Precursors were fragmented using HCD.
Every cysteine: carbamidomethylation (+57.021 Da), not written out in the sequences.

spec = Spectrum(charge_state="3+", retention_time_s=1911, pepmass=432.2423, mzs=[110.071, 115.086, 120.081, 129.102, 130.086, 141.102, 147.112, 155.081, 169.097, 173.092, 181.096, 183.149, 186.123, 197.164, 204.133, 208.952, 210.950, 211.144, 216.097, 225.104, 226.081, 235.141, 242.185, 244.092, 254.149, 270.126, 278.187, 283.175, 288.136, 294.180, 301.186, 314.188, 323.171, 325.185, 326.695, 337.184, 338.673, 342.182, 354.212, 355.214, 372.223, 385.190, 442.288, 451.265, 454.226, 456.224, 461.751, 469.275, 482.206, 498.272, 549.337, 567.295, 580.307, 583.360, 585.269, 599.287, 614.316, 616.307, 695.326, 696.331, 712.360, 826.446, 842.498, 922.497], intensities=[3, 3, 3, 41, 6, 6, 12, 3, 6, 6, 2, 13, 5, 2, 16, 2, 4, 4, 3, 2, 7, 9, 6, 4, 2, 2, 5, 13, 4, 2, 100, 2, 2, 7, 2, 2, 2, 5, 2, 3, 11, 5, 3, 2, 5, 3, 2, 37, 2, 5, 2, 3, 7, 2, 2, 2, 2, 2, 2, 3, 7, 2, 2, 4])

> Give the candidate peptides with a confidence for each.
IKMPINEPAPGK
ID confidence: 0.99

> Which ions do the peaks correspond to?
mz,ion
129.10,y1-H2O
130.09,y1-NH3
141.10,int(PA-CO)
147.11,y1
155.08,int(PG)
169.10,int(PA)
183.15,int(PI-CO)
186.12,y2-H2O
204.13,y2
211.14,int(PI)
216.10,int(NE-CO)
226.08,int(NE-H2O)
235.14,y5 2+
242.19,b2
244.09,int(NE)
283.18,b5-H2O 2+
301.19,y3
323.17,int(PAPG)
325.19,int(PIN)
342.18,int(MPI)
354.21,y4-H2O
355.21,b3-H2O
372.22,y4
454.23,int(PINE)
456.22,int(MPIN)
461.75,y9 2+
469.28,y5
580.31,y6-H2O
583.36,b5
712.36,y7
826.45,b7
922.50,y9

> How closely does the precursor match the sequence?
The m/z should be 432.2444 in theory, so the error is -5.0 ppm.

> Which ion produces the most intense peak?
The signal at m/z 301.186 is annotated y3: the last 3 residues (PGK), charge 1+.

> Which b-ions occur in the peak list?
b2, b5 and b7.